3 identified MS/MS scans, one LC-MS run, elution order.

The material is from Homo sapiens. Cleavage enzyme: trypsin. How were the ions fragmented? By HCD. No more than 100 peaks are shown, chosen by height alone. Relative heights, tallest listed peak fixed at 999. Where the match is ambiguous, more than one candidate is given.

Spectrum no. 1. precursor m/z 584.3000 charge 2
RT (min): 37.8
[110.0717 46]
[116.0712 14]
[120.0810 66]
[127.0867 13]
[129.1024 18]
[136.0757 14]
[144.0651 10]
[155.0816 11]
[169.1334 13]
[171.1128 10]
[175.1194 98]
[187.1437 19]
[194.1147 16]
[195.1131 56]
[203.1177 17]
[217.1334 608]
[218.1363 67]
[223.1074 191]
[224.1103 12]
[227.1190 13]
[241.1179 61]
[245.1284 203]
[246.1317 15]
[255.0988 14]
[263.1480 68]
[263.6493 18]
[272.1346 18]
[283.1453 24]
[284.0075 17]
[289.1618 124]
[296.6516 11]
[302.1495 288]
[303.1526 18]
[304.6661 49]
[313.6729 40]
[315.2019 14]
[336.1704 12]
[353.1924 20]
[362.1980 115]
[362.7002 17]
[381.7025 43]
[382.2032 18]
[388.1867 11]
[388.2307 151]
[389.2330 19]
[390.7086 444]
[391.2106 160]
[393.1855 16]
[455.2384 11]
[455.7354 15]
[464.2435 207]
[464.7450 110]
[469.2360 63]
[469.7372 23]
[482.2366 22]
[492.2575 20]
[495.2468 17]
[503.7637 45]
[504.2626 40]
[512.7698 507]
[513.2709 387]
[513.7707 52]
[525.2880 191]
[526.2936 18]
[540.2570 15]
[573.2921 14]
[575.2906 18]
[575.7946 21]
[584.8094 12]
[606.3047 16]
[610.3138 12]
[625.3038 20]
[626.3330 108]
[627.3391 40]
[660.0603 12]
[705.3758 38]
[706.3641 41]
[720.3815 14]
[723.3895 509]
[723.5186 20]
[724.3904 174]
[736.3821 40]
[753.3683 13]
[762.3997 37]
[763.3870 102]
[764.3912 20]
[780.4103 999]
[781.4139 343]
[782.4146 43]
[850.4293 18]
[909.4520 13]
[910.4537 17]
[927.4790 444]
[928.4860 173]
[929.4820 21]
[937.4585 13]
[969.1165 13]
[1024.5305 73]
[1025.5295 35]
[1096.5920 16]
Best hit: (ac)-TPFGPTHVNR
Assignment confidence: 99%
Calculated mass: 1166.5833 Da
Matched intensity: 91%
Protein: Radial spoke head protein 9 homolog (RSPH9, Q9H1X1)
Stretches of unproven order: none
Fragment assignments: Imm-H at 110.0717; a1 at 116.0712; Imm-F at 120.0810; int GP-CO at 127.0867; b1 at 144.0651; int GP at 155.0816; y1 at 175.1194; int PF-CO at 217.1334; int PF-CO M+1 at 218.1363; b2-H2O at 223.1074; b2-H2O M+1 at 224.1103; b2 at 241.1179; int PF at 245.1284; int PF M+1 at 246.1317; y2-NH3 at 272.1346; y2 at 289.1618; int PFG at 302.1495; int PFG M+1 at 303.1526; y5-H2O^2 at 304.6661; y5^2 at 313.6729; y6-H2O^2 at 353.1924; y6^2 at 362.1980; y6^2 M+1 at 362.7002; y7-H2O^2 at 381.7025; y7-H2O^2 M+1 at 382.2032; b3 at 388.1867; y3 at 388.2307; y3 M+1 at 389.2330; y7^2 at 390.7086; y7^2 M+1 at 391.2106; int GPTH at 393.1855; y8-H2O^2 at 455.2384; y8^2 at 464.2435; y8^2 M+1 at 464.7450; y9-H2O^2 at 503.7637; y9-H2O^2 M+1 at 504.2626; y9^2 at 512.7698; y9^2 M+1 at 513.2709; y9^2 M+2 at 513.7707; y4 at 525.2880; y4 M+1 at 526.2936; precursor-H2O^2 at 575.2906; precursor-H2O^2 M+1 at 575.7946; b6-H2O at 625.3038; y5 at 626.3330; y5 M+1 at 627.3391; y6-H2O at 705.3758; y6-NH3 at 706.3641; y6 at 723.3895; y6 M+1 at 724.3904; y7-H2O at 762.3997; y7-NH3 at 763.3870; y7-NH3 M+1 at 764.3912; y7 at 780.4103; y7 M+1 at 781.4139; y7 M+2 at 782.4146; y8-NH3 at 910.4537; y8 at 927.4790; y8 M+1 at 928.4860; y8 M+2 at 929.4820; y9 at 1024.5305; y9 M+1 at 1025.5295

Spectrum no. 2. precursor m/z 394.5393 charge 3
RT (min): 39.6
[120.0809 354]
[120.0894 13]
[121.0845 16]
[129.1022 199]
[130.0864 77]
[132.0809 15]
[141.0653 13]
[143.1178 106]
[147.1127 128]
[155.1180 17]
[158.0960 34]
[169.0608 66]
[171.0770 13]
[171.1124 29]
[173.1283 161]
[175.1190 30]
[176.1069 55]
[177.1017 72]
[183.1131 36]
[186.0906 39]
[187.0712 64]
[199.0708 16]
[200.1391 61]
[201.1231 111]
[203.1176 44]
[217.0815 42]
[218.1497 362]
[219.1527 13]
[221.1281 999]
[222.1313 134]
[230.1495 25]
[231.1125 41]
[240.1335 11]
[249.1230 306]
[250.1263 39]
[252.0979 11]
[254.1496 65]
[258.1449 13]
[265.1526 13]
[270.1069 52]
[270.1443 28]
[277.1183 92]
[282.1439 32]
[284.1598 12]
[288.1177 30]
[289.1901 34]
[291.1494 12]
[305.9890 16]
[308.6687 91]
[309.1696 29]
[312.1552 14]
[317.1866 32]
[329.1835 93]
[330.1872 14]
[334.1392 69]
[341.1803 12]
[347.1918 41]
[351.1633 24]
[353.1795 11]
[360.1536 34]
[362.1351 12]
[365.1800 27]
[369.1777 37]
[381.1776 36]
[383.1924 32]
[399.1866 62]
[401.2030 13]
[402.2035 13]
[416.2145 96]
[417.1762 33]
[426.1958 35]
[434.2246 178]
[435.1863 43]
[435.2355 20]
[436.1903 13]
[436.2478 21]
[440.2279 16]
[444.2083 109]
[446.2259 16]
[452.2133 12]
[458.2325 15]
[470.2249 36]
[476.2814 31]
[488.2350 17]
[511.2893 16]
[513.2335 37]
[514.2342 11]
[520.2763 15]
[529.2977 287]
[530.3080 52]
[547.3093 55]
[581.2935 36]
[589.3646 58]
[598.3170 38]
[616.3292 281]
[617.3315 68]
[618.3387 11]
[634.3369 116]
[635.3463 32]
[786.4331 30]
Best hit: TFEGLSLSEAK
Assignment confidence: 99%
Calculated mass: 1180.5976 Da
Matched intensity: 75%
Protein: Radial spoke head protein 9 homolog (RSPH9, Q9H1X1)
Stretches of unproven order: T1-F2, E3-G4
Fragment assignments: Imm-F at 120.0809; Imm-F M+1 at 121.0845; y1-H2O at 129.1022; y1-NH3 at 130.0864; int GL-CO at 143.1178; y1 at 147.1127; int EG-H2O at 169.0608; int GL at 171.1124; int EG at 187.0712; int SE-H2O at 199.0708; y2-H2O at 200.1391; y2-NH3 at 201.1231; int SE at 217.0815; y2 at 218.1497; y2 M+1 at 219.1527; a2 at 221.1281; a2 M+1 at 222.1313; b2-H2O at 231.1125; int GLS-H2O at 240.1335; b2 at 249.1230; b2 M+1 at 250.1263; int GLS at 258.1449; y5-H2O^2 at 265.1526; int SEA-H2O at 270.1069; int FE at 277.1183; int SEA at 288.1177; y6-H2O^2 at 308.6687; y6-H2O^2 M+1 at 309.1696; y3-H2O at 329.1835; y3-H2O M+1 at 330.1872; int FEG at 334.1392; y3 at 347.1918; b3-H2O at 360.1536; int LSEA at 401.2030; y4-H2O at 416.2145; b4-H2O at 417.1762; y4 at 434.2246; b4 at 435.1863; b4 M+1 at 436.1903; y5-H2O at 529.2977; y5 at 547.3093; y6-H2O at 616.3292; y6-H2O M+1 at 617.3315; y6-H2O M+2 at 618.3387; y6 at 634.3369; y6 M+1 at 635.3463; y8-H2O at 786.4331

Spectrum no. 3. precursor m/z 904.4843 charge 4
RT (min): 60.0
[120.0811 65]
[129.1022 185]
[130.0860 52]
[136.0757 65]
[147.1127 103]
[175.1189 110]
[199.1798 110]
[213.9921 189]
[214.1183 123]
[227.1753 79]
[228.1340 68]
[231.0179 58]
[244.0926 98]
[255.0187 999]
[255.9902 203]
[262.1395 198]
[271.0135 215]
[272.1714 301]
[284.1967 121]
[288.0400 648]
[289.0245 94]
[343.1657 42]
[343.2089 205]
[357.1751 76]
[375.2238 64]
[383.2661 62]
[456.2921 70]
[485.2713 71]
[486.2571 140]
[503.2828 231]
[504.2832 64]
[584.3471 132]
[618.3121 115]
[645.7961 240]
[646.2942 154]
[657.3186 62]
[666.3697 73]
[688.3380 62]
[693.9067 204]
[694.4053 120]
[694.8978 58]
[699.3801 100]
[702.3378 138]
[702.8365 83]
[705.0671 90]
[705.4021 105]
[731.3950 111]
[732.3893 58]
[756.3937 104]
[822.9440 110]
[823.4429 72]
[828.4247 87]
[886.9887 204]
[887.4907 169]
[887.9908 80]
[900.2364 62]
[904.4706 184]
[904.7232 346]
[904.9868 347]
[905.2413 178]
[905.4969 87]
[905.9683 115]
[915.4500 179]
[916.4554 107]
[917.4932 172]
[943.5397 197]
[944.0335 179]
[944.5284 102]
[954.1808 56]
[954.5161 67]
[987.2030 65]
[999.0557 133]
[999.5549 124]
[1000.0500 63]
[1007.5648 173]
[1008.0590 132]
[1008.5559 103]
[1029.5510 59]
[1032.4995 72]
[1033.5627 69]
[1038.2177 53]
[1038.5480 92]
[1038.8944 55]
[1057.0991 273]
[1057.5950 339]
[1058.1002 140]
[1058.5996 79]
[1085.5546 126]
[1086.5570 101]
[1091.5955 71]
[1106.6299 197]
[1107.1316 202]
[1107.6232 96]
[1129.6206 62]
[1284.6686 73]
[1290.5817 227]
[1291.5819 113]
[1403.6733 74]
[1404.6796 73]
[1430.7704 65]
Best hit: VNEGEKVFEEEIVVQIKEETRLVSVIDQIDK
Assignment confidence: 99%
Calculated mass: 3613.9091 Da
Matched intensity: 53%
Protein: Radial spoke head protein 9 homolog (RSPH9, Q9H1X1)
Stretches of unproven order: V1-N2, G4-K6, F8-E9, T20-V23, S24-V25
Fragment assignments: Imm-F at 120.0811; y1-H2O at 129.1022; y1-NH3 at 130.0860; y1 at 147.1127; b2 at 214.1183; int VQ at 228.1340; int NE at 244.0926; y2 at 262.1395; b3 at 343.1657; int IDQ at 357.1751; y3 at 375.2238; int RLVS at 456.2921; y4-H2O at 485.2713; y4-NH3 at 486.2571; y4 at 503.2828; int EKVF at 504.2832; y5 at 618.3121; b11^2 at 645.7961; b11^2 M+1 at 646.2942; b6 at 657.3186; y12^2 at 693.9067; y12^2 M+1 at 694.4053; b12^2 at 702.3378; b12^2 M+1 at 702.8365; y18^3 at 705.0671; y18^3 M+1 at 705.4021; y6 at 731.3950; b7 at 756.3937; y14^2 at 822.9440; y14^2 M+1 at 823.4429; y15^2 at 886.9887; y15^2 M+1 at 887.4907; y15^2 M+2 at 887.9908; precursor-NH3^4 at 900.2364; y8 at 917.4932; y16^2 at 943.5397; y16^2 M+1 at 944.0335; y16^2 M+2 at 944.5284; y17-NH3^2 at 999.0557; y17-NH3^2 M+1 at 999.5549; y17-NH3^2 M+2 at 1000.0500; y17^2 at 1007.5648; y17^2 M+1 at 1008.0590; y17^2 M+2 at 1008.5559; b9 at 1032.4995; b27^3 at 1038.2177; b27^3 M+1 at 1038.5480; y18^2 at 1057.0991; y18^2 M+1 at 1057.5950; y18^2 M+2 at 1058.1002; y18^2 M+3 at 1058.5996; y28^3 at 1091.5955; y19^2 at 1106.6299; y19^2 M+1 at 1107.1316; b11 at 1290.5817; b11 M+1 at 1291.5819; b12 at 1403.6733; b12 M+1 at 1404.6796